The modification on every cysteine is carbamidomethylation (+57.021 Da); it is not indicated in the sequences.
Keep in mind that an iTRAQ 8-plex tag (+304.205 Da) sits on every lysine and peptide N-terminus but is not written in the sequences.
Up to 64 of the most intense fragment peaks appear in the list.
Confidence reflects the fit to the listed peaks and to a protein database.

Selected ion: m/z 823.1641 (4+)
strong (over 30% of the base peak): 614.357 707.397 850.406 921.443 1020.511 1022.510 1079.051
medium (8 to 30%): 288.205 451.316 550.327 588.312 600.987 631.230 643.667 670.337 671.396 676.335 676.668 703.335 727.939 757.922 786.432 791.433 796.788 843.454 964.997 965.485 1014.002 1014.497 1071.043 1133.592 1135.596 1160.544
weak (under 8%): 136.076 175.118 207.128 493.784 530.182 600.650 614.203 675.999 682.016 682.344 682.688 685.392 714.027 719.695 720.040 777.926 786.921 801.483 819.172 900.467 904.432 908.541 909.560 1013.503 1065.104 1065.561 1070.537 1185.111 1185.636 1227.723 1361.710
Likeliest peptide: RVNPTNIQWTGNNEDLLVAFDNGEIR (90%)
Precursor mass error: -15.8 ppm | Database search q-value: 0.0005 | Residues the ladder does not order: R1-N6, N22-E24
Assigned peaks: 175.12 (y1), 288.21 (y2), 493.78 (b6 2+), 550.33 (b7 2+), 588.31 (y5), 614.36 (b8 2+), 703.34 (y6), 707.40 (b9 2+), 757.92 (b10 2+), 777.93 (b11-NH3 2+), 786.43 (b11 2+), 843.45 (b12 2+), 850.41 (y7), 900.47 (b13 2+), 921.44 (y8), 965.00 (b14 2+), 1013.50 (b15-H2O 2+), 1014.00 (b15-NH3 2+), 1014.50 (b15-NH3 2+ iso1), 1020.51 (y9), 1022.51 (b15 2+), 1070.54 (b16-NH3 2+), 1071.04 (b16-NH3 2+ iso1), 1079.05 (b16 2+), 1133.59 (y10), 1135.60 (b17 2+), 1227.72 (b8), 1361.71 (y12)

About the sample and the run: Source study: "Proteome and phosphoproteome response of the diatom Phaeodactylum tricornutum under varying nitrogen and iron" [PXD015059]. The specimen is from Phaeodactylum tricornutum. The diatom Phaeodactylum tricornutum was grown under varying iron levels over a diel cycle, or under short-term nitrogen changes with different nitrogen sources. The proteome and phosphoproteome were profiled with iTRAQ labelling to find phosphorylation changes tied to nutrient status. Sample details: material: cells. Peptides were generated by digestion with trypsin. The measurements were made on LTQ Orbitrap Velos.